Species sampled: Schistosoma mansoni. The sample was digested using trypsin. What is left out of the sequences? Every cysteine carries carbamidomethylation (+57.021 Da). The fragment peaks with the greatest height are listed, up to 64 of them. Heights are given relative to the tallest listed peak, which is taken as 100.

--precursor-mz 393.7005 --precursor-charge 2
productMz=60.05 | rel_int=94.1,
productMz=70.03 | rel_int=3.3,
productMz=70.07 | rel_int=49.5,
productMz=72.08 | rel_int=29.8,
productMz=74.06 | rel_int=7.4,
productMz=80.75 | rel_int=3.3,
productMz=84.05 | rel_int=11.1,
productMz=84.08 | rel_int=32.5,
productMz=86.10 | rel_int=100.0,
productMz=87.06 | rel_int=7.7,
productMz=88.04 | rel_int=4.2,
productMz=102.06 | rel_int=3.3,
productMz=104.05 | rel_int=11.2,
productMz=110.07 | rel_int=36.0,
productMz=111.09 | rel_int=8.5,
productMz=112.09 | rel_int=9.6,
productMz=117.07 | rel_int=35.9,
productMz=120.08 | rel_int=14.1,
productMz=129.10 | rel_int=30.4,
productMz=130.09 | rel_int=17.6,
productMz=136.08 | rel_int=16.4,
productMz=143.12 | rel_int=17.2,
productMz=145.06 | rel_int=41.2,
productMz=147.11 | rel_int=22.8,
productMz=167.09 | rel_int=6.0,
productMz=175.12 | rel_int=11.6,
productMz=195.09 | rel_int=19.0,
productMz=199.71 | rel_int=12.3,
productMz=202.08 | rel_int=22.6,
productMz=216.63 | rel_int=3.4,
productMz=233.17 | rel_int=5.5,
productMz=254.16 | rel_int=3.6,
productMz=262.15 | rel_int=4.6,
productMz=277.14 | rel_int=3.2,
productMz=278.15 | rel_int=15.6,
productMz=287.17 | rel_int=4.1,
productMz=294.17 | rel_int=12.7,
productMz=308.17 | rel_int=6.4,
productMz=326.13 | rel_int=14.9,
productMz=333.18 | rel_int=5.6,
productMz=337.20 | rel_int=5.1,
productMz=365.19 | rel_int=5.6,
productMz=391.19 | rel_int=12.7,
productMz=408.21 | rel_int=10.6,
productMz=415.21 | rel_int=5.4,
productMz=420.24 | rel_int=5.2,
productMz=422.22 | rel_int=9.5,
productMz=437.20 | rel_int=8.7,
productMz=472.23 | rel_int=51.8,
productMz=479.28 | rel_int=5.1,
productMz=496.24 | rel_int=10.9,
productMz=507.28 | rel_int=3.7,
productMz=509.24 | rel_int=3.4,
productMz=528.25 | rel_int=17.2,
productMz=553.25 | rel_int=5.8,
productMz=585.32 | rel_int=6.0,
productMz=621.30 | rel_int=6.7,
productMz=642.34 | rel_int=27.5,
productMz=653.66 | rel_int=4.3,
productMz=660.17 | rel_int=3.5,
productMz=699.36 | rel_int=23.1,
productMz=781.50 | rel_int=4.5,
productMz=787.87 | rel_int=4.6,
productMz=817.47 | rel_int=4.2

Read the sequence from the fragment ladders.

In neutral form, the 2+ precursor at m/z 393.7005 has a mass of 785.386 Da.

Starting from water plus a proton (19.018), the y series reads from the C-terminus:
y1 147.11: +128.09 = K
y2 278.15: +131.04 = M
y3 415.21: +137.06 = H
y4 472.23: +57.02 = G
y5 585.32: +113.09 = L/I
y6 642.34: +57.02 = G
y7 699.36: +57.02 = G
Remainder from the last y ion to MH+: 87.03 = S

b ladder as read from the N-terminus, with a proton (1.007) as the base:
b2 145.06: +144.05 = a gap, perhaps G + S
b3 202.08: +57.02 = G
b(n) 509.24: +307.16 = a gap, left open
The gap from the last b ion to the whole peptide (MH+, less water) is 259.14, which corresponds to a gap, perhaps K + M

Result: SGGLGHMK, 785.385 Da (calculated). Note that the steps do not separate L from I.

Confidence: 99%
Matched peaks: a1 60.05, Imm-K-NH3 84.08, Imm-L/I 86.10, Imm-M 104.05, Imm-H 110.07, a2 117.07, y1-H2O 129.10, y1-NH3 130.09, b2 145.06, y1 147.11, internal-GH-CO 167.09, internal-GH 195.09, b3 202.08, y2 278.15, internal-LGH 308.17, internal-GHM 326.13, internal-GLGH 365.19, y3 415.21, y4 472.23, b6 509.24, y5 585.32, y6 642.34, y7 699.36